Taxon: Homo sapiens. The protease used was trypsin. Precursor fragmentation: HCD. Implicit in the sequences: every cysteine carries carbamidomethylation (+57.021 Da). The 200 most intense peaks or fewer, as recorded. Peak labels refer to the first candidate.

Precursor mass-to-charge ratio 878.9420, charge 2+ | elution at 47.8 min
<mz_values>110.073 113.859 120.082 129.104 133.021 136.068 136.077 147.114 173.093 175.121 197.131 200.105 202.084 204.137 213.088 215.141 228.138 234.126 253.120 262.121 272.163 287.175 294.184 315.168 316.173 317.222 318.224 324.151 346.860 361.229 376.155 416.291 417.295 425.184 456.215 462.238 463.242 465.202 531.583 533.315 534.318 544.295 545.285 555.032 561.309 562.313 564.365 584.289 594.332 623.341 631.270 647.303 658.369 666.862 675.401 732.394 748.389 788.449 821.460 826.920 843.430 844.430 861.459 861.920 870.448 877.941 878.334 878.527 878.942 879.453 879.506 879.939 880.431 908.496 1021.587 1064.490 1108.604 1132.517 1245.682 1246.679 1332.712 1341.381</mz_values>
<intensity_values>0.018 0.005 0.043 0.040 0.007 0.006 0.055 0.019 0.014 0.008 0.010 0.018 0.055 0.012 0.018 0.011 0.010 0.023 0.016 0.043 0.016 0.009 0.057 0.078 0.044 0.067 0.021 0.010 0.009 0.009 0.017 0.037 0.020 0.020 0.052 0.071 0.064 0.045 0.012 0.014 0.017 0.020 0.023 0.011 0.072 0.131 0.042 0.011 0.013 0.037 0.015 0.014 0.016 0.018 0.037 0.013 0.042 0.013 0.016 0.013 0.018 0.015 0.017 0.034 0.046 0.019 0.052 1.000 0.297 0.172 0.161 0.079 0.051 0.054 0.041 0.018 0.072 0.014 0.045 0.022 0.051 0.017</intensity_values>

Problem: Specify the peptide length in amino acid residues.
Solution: Length: 16 residues.

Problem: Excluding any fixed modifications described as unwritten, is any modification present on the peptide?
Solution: No reportable modification.

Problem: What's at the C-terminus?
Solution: It is lysine (K).

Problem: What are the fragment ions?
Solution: 147.114 [y1] | 294.184 [y2] | 594.332 [y5] | 821.460 [y8] | 908.496 [y9] | 1021.587 [y10] | 1108.604 [y11] | 1245.682 [y12] | 623.341 [y12++] | 1332.712 [y13] | 666.862 [y13++] | 748.389 [y14++] | 262.121 [b2] | 425.184 [b3] | 1064.490 [b10] | 129.104 [y1-H2O] | 675.401 [y6-H2O] | 631.270 [b5-H2O] | 234.126 [a2] | 870.448 [parent-NH3++] | 878.942 [parent++] | 228.138 [int GAV] | 315.168 [int SGAV] | 110.073 [imm H] | 120.082 [imm F] | 136.077 [imm Y] | 1246.679 [y12 M+1]

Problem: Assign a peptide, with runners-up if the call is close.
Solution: NFYSHSLSGAVSNVFK
Match confidence: very strong

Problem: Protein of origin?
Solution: Midasin (MDN1, Q9NU22), residues 2566 to 2581.

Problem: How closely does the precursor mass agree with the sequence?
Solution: Computed m/z 878.9363, giving +6.5 ppm error.

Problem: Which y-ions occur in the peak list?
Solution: y1, y2, y5, y8, y9, y10, y11, y12, y13 and y14.

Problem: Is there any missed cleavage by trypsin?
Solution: None present.